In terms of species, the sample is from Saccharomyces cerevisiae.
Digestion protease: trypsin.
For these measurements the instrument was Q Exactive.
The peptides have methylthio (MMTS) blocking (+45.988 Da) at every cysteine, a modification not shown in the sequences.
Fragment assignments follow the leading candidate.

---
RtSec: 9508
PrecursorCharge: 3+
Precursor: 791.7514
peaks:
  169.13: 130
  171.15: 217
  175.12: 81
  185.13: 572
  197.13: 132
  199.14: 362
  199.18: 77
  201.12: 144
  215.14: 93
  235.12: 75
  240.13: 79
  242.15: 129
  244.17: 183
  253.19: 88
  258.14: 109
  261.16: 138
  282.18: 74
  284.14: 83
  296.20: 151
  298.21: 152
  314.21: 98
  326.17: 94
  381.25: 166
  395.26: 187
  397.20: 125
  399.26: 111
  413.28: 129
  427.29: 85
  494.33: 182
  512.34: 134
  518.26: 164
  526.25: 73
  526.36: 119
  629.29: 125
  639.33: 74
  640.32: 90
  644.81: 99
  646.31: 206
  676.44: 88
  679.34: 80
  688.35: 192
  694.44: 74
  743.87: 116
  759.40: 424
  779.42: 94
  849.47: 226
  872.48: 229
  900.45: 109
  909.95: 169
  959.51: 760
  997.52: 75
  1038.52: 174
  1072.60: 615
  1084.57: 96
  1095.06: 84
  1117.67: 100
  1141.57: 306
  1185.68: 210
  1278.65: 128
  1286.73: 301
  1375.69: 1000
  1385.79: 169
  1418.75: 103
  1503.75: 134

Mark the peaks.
{"175.12": "y1 +R", "779.42": "y6", "997.52": "y8 +AF", "1141.57": "y10 +GS", "1278.65": "y11 +H", "1375.69": "y12 +P", "688.35": "y12 2+", "1503.75": "y13 +Q", "909.95": "y16 2+ +TDV", "1038.52": "y19 2+ +GSL", "1095.06": "y20 2+ +L", "185.13": "b2 +IA", "298.21": "b3 +L", "679.34": "y12-H2O 2+", "743.87": "y13-NH3 2+", "240.13": "internal LGS-H2O", "242.15": "internal ALG", "258.14": "internal LGS"}

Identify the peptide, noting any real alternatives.
IALGSLTDVQPHGSAFSWAFLR - almost certain, 99%